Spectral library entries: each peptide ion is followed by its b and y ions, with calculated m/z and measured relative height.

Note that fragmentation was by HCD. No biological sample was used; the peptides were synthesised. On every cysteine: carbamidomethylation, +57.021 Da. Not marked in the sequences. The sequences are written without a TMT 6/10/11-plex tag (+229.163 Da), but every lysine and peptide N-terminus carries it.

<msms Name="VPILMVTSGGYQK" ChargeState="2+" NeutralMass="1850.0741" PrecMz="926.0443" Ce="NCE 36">
<ms2>
  <peak Mz="329.239" y="100" assignment="b1"/>
  <peak Mz="376.276" y="68" assignment="y1"/>
  <peak Mz="426.291" y="7" assignment="b2"/>
  <peak Mz="504.334" y="17" assignment="y2"/>
  <peak Mz="539.375" y="17" assignment="b3"/>
  <peak Mz="652.460" y="18" assignment="b4"/>
  <peak Mz="667.398" y="9" assignment="y3"/>
  <peak Mz="724.419" y="13" assignment="y4"/>
  <peak Mz="781.441" y="20" assignment="y5"/>
  <peak Mz="783.500" y="14" assignment="b5"/>
  <peak Mz="868.473" y="26" assignment="y6"/>
  <peak Mz="882.568" y="7" assignment="b6"/>
  <peak Mz="969.520" y="41" assignment="y7"/>
  <peak Mz="983.616" y="4" assignment="b7"/>
  <peak Mz="1068.589" y="18" assignment="y8"/>
  <peak Mz="1184.691" y="2" assignment="b10"/>
  <peak Mz="1199.629" y="22" assignment="y9"/>
  <peak Mz="1312.713" y="14" assignment="y10"/>
  <peak Mz="1347.754" y="2" assignment="b11"/>
  <peak Mz="1425.797" y="3" assignment="y11"/>
  <peak Mz="1522.850" y="42" assignment="y12"/>
</ms2>
</msms>

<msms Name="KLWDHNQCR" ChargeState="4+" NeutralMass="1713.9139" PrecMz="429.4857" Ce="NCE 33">
<ms2>
  <peak Mz="175.119" y="44" assignment="y1"/>
  <peak Mz="294.218" y="10" assignment="b1^2"/>
  <peak Mz="335.150" y="8" assignment="y2"/>
  <peak Mz="350.760" y="24" assignment="b2^2"/>
  <peak Mz="357.659" y="9" assignment="y5^2"/>
  <peak Mz="380.231" y="7" assignment="b5^3"/>
  <peak Mz="415.172" y="1" assignment="y6^2"/>
  <peak Mz="418.245" y="12" assignment="b6^3"/>
  <peak Mz="443.799" y="7" assignment="b3^2"/>
  <peak Mz="460.931" y="3" assignment="b7^3"/>
  <peak Mz="463.208" y="17" assignment="y3"/>
  <peak Mz="501.313" y="100" assignment="b4^2"/>
  <peak Mz="514.275" y="4" assignment="b8^3"/>
  <peak Mz="569.842" y="11" assignment="b5^2"/>
  <peak Mz="577.251" y="26" assignment="y4"/>
  <peak Mz="587.428" y="3" assignment="b1"/>
  <peak Mz="626.864" y="2" assignment="b6^2"/>
  <peak Mz="714.310" y="3" assignment="y5"/>
</ms2>
</msms>

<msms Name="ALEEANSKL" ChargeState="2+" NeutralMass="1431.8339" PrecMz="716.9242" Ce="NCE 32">
<ms2>
  <peak Mz="301.207" y="72" assignment="b1"/>
  <peak Mz="414.291" y="54" assignment="b2"/>
  <peak Mz="489.360" y="22" assignment="y2"/>
  <peak Mz="543.334" y="61" assignment="b3"/>
  <peak Mz="576.392" y="24" assignment="y3"/>
  <peak Mz="651.377" y="100" assignment="b8^2"/>
  <peak Mz="672.377" y="54" assignment="b4"/>
  <peak Mz="690.435" y="30" assignment="y4"/>
  <peak Mz="743.414" y="20" assignment="b5"/>
  <peak Mz="761.472" y="51" assignment="y5"/>
  <peak Mz="857.457" y="24" assignment="b6"/>
  <peak Mz="890.514" y="48" assignment="y6"/>
  <peak Mz="944.489" y="13" assignment="b7"/>
  <peak Mz="1019.557" y="42" assignment="y7"/>
  <peak Mz="1132.641" y="48" assignment="y8"/>
</ms2>
</msms>

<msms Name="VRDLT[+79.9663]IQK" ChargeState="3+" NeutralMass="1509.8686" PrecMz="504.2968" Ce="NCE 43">
<ms2>
  <peak Mz="243.174" y="10" assignment="b2^2"/>
  <peak Mz="300.687" y="69" assignment="b3^2"/>
  <peak Mz="329.239" y="6" assignment="b1"/>
  <peak Mz="357.229" y="5" assignment="b4^2"/>
  <peak Mz="376.276" y="81" assignment="y1"/>
  <peak Mz="485.340" y="5" assignment="b2"/>
  <peak Mz="504.334" y="100" assignment="y2"/>
  <peak Mz="600.367" y="10" assignment="b3"/>
  <peak Mz="617.418" y="24" assignment="y3"/>
  <peak Mz="713.451" y="3" assignment="b4"/>
</ms2>
</msms>

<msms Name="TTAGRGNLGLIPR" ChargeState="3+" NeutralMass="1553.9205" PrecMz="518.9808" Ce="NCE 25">
<ms2>
  <peak Mz="175.119" y="20" assignment="y1"/>
  <peak Mz="272.172" y="20" assignment="y2"/>
  <peak Mz="358.716" y="40" assignment="b5^2"/>
  <peak Mz="385.256" y="11" assignment="y3"/>
  <peak Mz="432.266" y="6" assignment="b2"/>
  <peak Mz="444.248" y="8" assignment="b7^2"/>
  <peak Mz="498.309" y="67" assignment="y9^2"/>
  <peak Mz="503.303" y="15" assignment="b3"/>
  <peak Mz="529.301" y="7" assignment="b9^2"/>
  <peak Mz="555.361" y="40" assignment="y5"/>
  <peak Mz="585.843" y="43" assignment="b10^2"/>
  <peak Mz="612.862" y="24" assignment="y12^2"/>
  <peak Mz="642.385" y="100" assignment="b11^2"/>
  <peak Mz="690.912" y="22" assignment="b12^2"/>
  <peak Mz="839.510" y="25" assignment="y8"/>
</ms2>
</msms>

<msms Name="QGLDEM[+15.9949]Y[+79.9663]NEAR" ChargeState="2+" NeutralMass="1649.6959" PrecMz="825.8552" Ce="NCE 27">
<ms2>
  <peak Mz="175.119" y="38" assignment="y1"/>
  <peak Mz="246.156" y="66" assignment="y2"/>
  <peak Mz="358.229" y="41" assignment="b1"/>
  <peak Mz="375.199" y="7" assignment="y3"/>
  <peak Mz="415.250" y="10" assignment="b2"/>
  <peak Mz="528.334" y="22" assignment="b3"/>
  <peak Mz="643.361" y="100" assignment="b4"/>
  <peak Mz="772.404" y="22" assignment="b5"/>
  <peak Mz="879.307" y="10" assignment="y6"/>
  <peak Mz="919.439" y="6" assignment="b6"/>
  <peak Mz="1008.349" y="25" assignment="y7"/>
  <peak Mz="1123.376" y="10" assignment="y8"/>
  <peak Mz="1293.482" y="20" assignment="y10"/>
  <peak Mz="1405.554" y="27" assignment="b9"/>
  <peak Mz="1476.592" y="12" assignment="b10"/>
</ms2>
</msms>

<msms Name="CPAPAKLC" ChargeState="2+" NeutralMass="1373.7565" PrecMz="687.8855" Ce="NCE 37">
<ms2>
  <peak Mz="179.048" y="2" assignment="y1"/>
  <peak Mz="292.133" y="2" assignment="y2"/>
  <peak Mz="390.201" y="100" assignment="b1"/>
  <peak Mz="409.244" y="11" assignment="y5^2"/>
  <peak Mz="444.762" y="2" assignment="y6^2"/>
  <peak Mz="487.254" y="5" assignment="b2"/>
  <peak Mz="493.289" y="3" assignment="y7^2"/>
  <peak Mz="542.323" y="36" assignment="b6^2"/>
  <peak Mz="558.291" y="26" assignment="b3"/>
  <peak Mz="598.865" y="28" assignment="b7^2"/>
  <peak Mz="649.390" y="12" assignment="y3"/>
  <peak Mz="655.344" y="1" assignment="b4"/>
  <peak Mz="720.428" y="4" assignment="y4"/>
  <peak Mz="726.381" y="3" assignment="b5"/>
  <peak Mz="817.480" y="53" assignment="y5"/>
  <peak Mz="888.517" y="6" assignment="y6"/>
  <peak Mz="985.570" y="61" assignment="y7"/>
</ms2>
</msms>

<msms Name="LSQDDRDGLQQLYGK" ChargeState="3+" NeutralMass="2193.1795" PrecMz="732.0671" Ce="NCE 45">
<ms2>
  <peak Mz="343.254" y="74" assignment="b1"/>
  <peak Mz="376.276" y="89" assignment="y1"/>
  <peak Mz="430.286" y="19" assignment="b2"/>
  <peak Mz="433.297" y="100" assignment="y2"/>
  <peak Mz="472.754" y="5" assignment="b6^2"/>
  <peak Mz="530.267" y="13" assignment="b7^2"/>
  <peak Mz="558.345" y="27" assignment="b3"/>
  <peak Mz="558.778" y="7" assignment="b8^2"/>
  <peak Mz="596.361" y="83" assignment="y3"/>
  <peak Mz="615.320" y="4" assignment="b9^2"/>
  <peak Mz="673.372" y="68" assignment="b4"/>
  <peak Mz="679.349" y="18" assignment="b10^2"/>
  <peak Mz="703.901" y="13" assignment="y10^2"/>
  <peak Mz="709.445" y="33" assignment="y4"/>
  <peak Mz="743.378" y="15" assignment="b11^2"/>
  <peak Mz="761.415" y="8" assignment="y11^2"/>
  <peak Mz="788.399" y="53" assignment="b5"/>
  <peak Mz="837.503" y="13" assignment="y5"/>
  <peak Mz="944.500" y="9" assignment="b6"/>
  <peak Mz="965.562" y="6" assignment="y6"/>
  <peak Mz="1059.527" y="7" assignment="b7"/>
  <peak Mz="1116.548" y="7" assignment="b8"/>
  <peak Mz="1135.667" y="6" assignment="y8"/>
  <peak Mz="1229.632" y="7" assignment="b9"/>
  <peak Mz="1250.694" y="14" assignment="y9"/>
  <peak Mz="1357.691" y="6" assignment="b10"/>
</ms2>
</msms>

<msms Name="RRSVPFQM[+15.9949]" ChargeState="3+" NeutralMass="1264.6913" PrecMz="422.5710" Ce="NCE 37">
<ms2>
  <peak Mz="166.053" y="58" assignment="y1"/>
  <peak Mz="271.690" y="12" assignment="b2^2"/>
  <peak Mz="294.112" y="2" assignment="y2"/>
  <peak Mz="315.206" y="18" assignment="b3^2"/>
  <peak Mz="364.740" y="29" assignment="b4^2"/>
  <peak Mz="386.271" y="6" assignment="b1"/>
  <peak Mz="413.266" y="63" assignment="b5^2"/>
  <peak Mz="486.801" y="100" assignment="b6^2"/>
  <peak Mz="550.830" y="31" assignment="b7^2"/>
  <peak Mz="728.473" y="2" assignment="b4"/>
  <peak Mz="825.526" y="3" assignment="b5"/>
  <peak Mz="972.594" y="2" assignment="b6"/>
</ms2>
</msms>